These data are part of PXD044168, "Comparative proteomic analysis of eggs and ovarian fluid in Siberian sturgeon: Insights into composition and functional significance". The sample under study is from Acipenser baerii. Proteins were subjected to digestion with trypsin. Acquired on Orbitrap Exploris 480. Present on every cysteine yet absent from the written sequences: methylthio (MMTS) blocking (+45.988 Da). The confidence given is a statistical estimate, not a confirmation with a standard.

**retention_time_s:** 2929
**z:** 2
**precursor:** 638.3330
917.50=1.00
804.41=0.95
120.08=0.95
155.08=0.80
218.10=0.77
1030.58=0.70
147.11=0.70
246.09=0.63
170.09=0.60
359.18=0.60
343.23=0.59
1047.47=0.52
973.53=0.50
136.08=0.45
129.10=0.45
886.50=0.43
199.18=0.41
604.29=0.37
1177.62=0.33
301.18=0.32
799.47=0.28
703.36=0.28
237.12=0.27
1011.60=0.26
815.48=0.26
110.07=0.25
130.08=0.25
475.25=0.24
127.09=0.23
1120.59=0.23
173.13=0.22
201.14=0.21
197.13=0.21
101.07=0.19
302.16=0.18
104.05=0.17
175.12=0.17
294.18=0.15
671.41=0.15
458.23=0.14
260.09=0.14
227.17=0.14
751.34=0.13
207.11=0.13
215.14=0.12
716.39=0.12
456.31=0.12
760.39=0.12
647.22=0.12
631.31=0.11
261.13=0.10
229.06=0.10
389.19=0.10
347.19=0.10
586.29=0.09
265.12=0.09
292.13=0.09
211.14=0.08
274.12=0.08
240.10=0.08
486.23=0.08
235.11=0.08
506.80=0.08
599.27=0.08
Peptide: NMLLTVEQEAK 99%
Modified residues: none
Molecular formula: C54H94N14O19S
Monoisotopic mass: 1274.6540 Da
Mass error: -2.0 ppm
Bonds covered: 7 of 10
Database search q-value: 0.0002
Measured neutral mass: 1274.651 Da
Stretches of unproven order: N1-M2, E9-K11
Annotation: 101.07 -> imm Q, 104.05 -> imm M, 229.06 -> b2-NH3, 246.09 -> b2, 347.19 -> y3, 359.18 -> b3, 458.23 -> y4-NH3, 475.25 -> y4, 506.80 -> y9-H2O++, 586.29 -> y5-H2O, 604.29 -> y5, 703.36 -> y6, 804.41 -> y7, 917.50 -> y8, 1030.58 -> y9